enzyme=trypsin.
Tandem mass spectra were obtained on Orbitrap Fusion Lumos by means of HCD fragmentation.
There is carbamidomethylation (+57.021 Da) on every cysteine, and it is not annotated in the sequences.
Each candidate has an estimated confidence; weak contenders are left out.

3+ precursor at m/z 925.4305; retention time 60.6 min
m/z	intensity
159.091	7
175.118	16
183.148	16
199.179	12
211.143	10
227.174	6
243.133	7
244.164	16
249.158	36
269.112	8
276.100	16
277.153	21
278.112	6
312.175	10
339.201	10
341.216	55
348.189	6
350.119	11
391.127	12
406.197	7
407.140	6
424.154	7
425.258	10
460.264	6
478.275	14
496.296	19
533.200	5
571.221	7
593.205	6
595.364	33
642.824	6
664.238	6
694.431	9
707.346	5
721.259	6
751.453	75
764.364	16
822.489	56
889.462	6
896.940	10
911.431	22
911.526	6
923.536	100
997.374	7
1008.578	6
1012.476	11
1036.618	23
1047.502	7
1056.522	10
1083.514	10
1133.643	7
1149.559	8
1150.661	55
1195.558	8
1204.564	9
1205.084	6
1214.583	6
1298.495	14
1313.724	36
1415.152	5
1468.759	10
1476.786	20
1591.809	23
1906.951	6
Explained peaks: {"175.118": "y1", "276.100": "M[+15.9949]Q internal", "278.112": "YN internal", "312.175": "y2", "350.119": "b3", "391.127": "M[+15.9949]QD internal", "407.140": "MM[+15.9949]Q internal", "425.258": "y3", "496.296": "y4", "593.205": "b5", "595.364": "y5", "664.238": "b6", "694.431": "y6", "721.259": "b7", "751.453": "y7", "822.489": "y8", "889.462": "y16^2", "923.536": "y9", "997.374": "b9", "1036.618": "y10", "1047.502": "y19-NH3^2", "1133.643": "y11-NH3", "1150.661": "y11", "1204.564": "y22-NH3^2", "1298.495": "b12", "1313.724": "y12", "1476.786": "y13", "1591.809": "y14", "1906.951": "y17"}
Likeliest peptide: AMM[+15.9949]QDAGFESVDYYNLTAGVVALHR
Assignment confidence: 75%
Close rivals: AM[+15.9949]MQDAGFESVDYYNLTAGVVALHR (confidence 25%)
Observed mass: 2773.270 Da